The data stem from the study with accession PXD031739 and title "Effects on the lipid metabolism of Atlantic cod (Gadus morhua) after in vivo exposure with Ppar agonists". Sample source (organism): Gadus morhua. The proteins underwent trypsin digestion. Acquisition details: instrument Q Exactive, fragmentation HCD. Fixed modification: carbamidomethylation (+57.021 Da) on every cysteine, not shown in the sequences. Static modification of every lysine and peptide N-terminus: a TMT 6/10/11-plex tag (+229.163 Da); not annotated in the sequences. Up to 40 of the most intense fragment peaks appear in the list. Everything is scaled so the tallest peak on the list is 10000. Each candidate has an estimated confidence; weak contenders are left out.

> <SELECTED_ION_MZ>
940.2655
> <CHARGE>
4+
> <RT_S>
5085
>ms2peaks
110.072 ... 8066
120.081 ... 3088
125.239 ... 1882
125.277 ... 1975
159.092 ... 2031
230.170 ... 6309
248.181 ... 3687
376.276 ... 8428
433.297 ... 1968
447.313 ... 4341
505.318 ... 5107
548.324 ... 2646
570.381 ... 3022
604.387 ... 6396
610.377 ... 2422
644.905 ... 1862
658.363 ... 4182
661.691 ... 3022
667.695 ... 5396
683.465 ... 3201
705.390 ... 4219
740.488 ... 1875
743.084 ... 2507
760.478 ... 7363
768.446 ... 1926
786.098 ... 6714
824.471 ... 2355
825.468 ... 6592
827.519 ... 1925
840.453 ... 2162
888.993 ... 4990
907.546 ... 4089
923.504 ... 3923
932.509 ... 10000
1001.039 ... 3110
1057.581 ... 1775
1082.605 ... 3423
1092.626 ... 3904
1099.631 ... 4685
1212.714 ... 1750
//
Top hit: VFLGGLKDETEESHLLEYFGQFGVVEK
Est. probability: 99%
PTMs: only the fixed ones; Backbone bonds with an ion: 15 of 26; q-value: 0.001; Neutral mass: 3757.033 Da; Stretches of unproven order: V1-D8, E9-E11, G20-Q21, G23-V24
Fragment annotation:
376.276 y1
505.318 y2
604.387 y3
760.478 y5
907.546 y6
1092.626 y8
644.905 b8^2
824.471 b11^2
888.993 b12^2
932.509 b13^2
1001.039 b14^2
667.695 b14^3
1057.581 b15^2
705.390 b15^3
743.084 b16^3
786.098 b17^3
840.453 b18^3
923.504 b13-H2O^2
110.072 imm H
120.081 imm F
230.170 cleaved tag